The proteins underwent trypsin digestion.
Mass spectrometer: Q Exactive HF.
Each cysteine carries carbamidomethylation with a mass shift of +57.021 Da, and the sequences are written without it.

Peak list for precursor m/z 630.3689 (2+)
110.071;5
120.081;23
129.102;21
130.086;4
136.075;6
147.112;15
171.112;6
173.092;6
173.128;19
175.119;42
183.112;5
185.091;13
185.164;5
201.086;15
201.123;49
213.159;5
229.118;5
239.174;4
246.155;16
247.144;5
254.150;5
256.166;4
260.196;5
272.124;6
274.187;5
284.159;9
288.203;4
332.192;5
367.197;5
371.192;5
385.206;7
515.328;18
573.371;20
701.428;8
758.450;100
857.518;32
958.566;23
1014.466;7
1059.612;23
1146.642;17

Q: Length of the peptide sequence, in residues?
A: Its length is 12 residues.

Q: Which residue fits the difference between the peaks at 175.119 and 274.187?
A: The match is valine (V): gap 99.068, residue mass 99.068.

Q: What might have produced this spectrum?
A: {"ISTTVGQSVIVR": 0.99}

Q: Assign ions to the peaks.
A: 758.450 = y7 | 201.123 = b2 | 175.119 = y1 | 857.518 = y8 | 958.566 = y9 | 1059.612 = y10 | 573.371 = y5 | 173.128 = a2 | 1146.642 = y11 | 284.159 = b3-H2O | 701.428 = y6 | 385.206 = b4-H2O | 185.164 = VI-CO internal | 183.112 = b2-H2O | 213.159 = VI internal | 274.187 = y2